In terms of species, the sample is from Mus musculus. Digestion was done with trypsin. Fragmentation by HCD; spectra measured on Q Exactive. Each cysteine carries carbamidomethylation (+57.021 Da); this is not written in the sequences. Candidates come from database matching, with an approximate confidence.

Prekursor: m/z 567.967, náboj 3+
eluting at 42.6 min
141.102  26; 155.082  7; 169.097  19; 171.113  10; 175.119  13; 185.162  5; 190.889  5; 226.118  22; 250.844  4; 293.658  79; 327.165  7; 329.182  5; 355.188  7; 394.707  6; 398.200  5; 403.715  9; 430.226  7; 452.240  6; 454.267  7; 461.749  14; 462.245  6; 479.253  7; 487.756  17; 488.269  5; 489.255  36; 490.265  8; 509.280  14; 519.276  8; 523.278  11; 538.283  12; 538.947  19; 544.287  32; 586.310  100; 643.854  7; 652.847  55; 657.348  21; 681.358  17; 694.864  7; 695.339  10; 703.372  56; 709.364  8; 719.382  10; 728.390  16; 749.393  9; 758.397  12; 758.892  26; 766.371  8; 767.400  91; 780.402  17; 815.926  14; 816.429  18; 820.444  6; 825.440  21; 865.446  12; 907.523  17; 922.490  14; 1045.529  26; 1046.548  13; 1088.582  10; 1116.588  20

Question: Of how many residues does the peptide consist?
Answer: 16 amino acid residues.

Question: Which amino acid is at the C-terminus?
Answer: Residue: arginine (R).

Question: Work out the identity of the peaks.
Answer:
- 175.119: y1 +R
- 489.255: y4 +GAW
- 586.310: y5 +P
- 293.658: y5^2+
- 657.348: y6 +A
- 728.390: y7 +A
- 825.440: y8 +P
- 922.490: y9 +P
- 461.749: y9^2+
- 652.847: y12^2+ +PRE
- 703.372: y13^2+ +T
- 767.400: y14^2+ +Q
- 815.926: y15^2+ +P
- 544.287: y15^3+
- 169.097: b2 +AP
- 398.200: b4 +QT
- 780.402: b7 +PRE
- 487.756: b9^2+ +PP
- 523.278: b10^2+ +A
- 1116.588: b11 +A
- 694.864: y13-NH3^2+
- 758.397: y14-H2O^2+
- 758.892: y14-NH3^2+
- 430.226: b8-H2O^2+
- 141.102: a2
- 1088.582: a11
- 155.082: internal-PG
- 226.118: internal-PQ
- 327.165: internal-PQT
- 709.364: internal-PQTPRE
- 816.429: y15^2+ isotope

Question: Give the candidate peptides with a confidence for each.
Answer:
#1 APQTPREPPAAPGAWR [almost certain]